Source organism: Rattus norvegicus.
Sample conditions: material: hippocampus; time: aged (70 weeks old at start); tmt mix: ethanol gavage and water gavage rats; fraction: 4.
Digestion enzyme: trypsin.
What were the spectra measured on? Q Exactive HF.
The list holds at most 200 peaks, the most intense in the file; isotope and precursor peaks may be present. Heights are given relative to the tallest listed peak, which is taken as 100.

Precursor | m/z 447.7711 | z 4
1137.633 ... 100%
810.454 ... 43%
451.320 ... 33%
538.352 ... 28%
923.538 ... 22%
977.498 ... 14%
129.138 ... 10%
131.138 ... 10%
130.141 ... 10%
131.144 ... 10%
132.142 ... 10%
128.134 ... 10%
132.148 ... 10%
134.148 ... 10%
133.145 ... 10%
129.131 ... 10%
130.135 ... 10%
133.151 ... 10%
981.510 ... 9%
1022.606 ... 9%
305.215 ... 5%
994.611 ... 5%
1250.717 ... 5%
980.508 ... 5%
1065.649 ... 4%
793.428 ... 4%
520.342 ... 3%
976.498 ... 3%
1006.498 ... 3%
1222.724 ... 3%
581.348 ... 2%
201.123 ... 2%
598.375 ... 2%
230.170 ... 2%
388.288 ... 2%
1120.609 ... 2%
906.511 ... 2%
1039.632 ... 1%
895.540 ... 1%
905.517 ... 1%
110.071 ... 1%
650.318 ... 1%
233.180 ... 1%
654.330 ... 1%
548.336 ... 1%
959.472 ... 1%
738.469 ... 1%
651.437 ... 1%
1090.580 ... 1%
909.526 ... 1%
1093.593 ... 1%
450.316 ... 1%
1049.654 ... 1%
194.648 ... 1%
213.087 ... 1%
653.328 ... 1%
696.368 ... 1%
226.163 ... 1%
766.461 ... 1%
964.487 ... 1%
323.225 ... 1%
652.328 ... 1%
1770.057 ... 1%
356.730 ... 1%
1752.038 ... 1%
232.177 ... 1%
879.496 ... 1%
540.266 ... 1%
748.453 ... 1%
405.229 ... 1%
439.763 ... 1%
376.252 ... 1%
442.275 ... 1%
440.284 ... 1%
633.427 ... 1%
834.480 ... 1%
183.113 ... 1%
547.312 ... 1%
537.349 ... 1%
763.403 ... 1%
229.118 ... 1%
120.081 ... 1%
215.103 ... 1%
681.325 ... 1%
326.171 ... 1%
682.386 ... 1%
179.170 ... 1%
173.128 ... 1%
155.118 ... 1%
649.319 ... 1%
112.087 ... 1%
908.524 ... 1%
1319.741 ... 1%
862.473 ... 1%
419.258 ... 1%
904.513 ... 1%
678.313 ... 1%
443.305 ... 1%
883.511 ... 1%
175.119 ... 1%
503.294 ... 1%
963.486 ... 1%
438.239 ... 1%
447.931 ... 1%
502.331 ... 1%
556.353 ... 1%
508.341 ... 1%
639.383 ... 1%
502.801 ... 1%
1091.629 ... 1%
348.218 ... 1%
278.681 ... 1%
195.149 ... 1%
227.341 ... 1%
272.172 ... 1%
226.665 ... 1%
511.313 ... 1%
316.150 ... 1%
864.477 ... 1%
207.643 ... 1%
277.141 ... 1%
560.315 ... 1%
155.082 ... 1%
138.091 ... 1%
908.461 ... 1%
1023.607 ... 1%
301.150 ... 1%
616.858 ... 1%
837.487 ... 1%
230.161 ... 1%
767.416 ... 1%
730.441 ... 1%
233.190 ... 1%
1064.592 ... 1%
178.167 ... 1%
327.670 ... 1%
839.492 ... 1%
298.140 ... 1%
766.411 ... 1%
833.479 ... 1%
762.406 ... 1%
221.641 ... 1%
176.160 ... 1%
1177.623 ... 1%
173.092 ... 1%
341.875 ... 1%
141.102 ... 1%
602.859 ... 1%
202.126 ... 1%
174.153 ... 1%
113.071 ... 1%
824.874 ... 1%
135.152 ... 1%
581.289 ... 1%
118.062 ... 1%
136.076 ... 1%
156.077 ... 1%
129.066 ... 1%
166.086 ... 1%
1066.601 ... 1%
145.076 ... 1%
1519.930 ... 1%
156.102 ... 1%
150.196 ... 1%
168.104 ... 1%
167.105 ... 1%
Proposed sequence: (+304.21)-HRPDLVDLSK(+304.21) - 99%
Formula: C67[13C]14H136N18[15N]4O22; Precursor error: +0.1 ppm; Cleavages seen: 9 of 9; Protein match: Spectrin, beta, non-erythrocytic 4 (Sptbn4, A0A0G2K677); Residues: 271-280; Protein's organism: Rattus norvegicus; Residues the ladder does not order: none
Fragment ions: 451.320 = y1 | 226.163 = y1^2 | 538.352 = y2 | 651.437 = y3 | 766.461 = y4 | 442.275 = b1 | 221.641 = b1^2 | 598.375 = b2 | 348.218 = b3^2 | 810.454 = b4 | 923.538 = b5 | 1022.606 = b6 | 1137.633 = b7 | 1250.717 = b8 | 520.342 = y2-H2O | 633.427 = y3-H2O | 748.453 = y4-H2O | 581.348 = b2-NH3 | 793.428 = b4-NH3 | 906.511 = b5-NH3 | 502.801 = b6-H2O^2 | 503.294 = b6-NH3^2 | 1120.609 = b7-NH3 | 560.315 = b7-H2O^2 | 616.858 = b8-H2O^2 | 1319.741 = b9-H2O | 895.540 = a5 | 994.611 = a6 | 1222.724 = a8 | 173.128 = internal LS-CO | 183.113 = internal LS-H2O | 201.123 = internal LS | 213.087 = internal PD | 215.103 = internal VD | 229.118 = internal DL | 298.140 = internal DLS-H2O | 316.150 = internal DLS | 326.171 = internal PDL | 540.266 = internal PDLVD | 110.071 = imm. H | 112.087 = imm. R-NH3 | 305.215 = cleaved tag | 128.134 = tag reporter | 129.131 = tag reporter | 129.138 = tag reporter | 130.135 = tag reporter | 130.141 = tag reporter | 131.138 = tag reporter | 131.144 = tag reporter | 132.142 = tag reporter | 132.148 = tag reporter | 133.145 = tag reporter | 133.151 = tag reporter | 134.148 = tag reporter | 135.152 = tag reporter | 202.126 = internal LS isotope | 226.665 = y1^2 isotope | 1023.607 = b6 isotope